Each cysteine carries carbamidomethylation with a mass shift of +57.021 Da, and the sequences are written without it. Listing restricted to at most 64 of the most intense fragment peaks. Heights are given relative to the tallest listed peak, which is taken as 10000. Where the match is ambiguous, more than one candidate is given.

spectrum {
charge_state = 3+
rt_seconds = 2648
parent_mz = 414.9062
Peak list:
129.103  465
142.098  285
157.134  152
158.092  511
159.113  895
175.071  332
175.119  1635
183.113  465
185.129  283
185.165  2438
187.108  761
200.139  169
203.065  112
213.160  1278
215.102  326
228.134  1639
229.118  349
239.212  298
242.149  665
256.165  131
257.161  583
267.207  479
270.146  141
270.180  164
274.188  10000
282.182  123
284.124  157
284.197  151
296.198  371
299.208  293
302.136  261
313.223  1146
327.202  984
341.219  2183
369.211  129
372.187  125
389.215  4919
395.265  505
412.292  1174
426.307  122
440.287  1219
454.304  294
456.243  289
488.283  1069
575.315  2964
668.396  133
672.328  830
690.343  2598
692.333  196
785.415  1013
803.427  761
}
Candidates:
  VLAGVLDSVDVR, very high
Modified residues: none
Precursor error: -0.9 ppm
Backbone bonds with an ion: 10 of 11
Protein match: Carbohydrate sulfotransferase 14 (CHST14, Q8NCH0)
Taxon: Homo sapiens
Precursor neutral mass: 1241.697 Da
Annotated peaks: 157.134 -> internal LA-28, 158.092 -> y1-17, 159.113 -> internal SV-28, 175.071 -> internal DS-28, 175.119 -> y1, 185.129 -> internal LA, 185.165 -> a2, 187.108 -> internal SV, 203.065 -> internal DS, 213.160 -> b2, 215.102 -> internal VD, 228.134 -> internal AGV, 229.118 -> internal LD, 242.149 -> internal LAG, 257.161 -> y2-17, 270.180 -> internal GVL, 274.188 -> y2, 284.124 -> internal DSV-18, 284.197 -> b3, 302.136 -> internal DSV, 313.223 -> a4, 341.219 -> b4, 372.187 -> y3-17, 389.215 -> y3, 412.292 -> a5, 440.287 -> b5, 488.283 -> y4, 575.315 -> y5, 668.396 -> b7, 672.328 -> y6-18, 690.343 -> y6, 785.415 -> y7-18, 803.427 -> y7

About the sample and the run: The origin of the sample is Homo sapiens. The proteins had been digested by trypsin. Spectra were acquired by HCD fragmentation.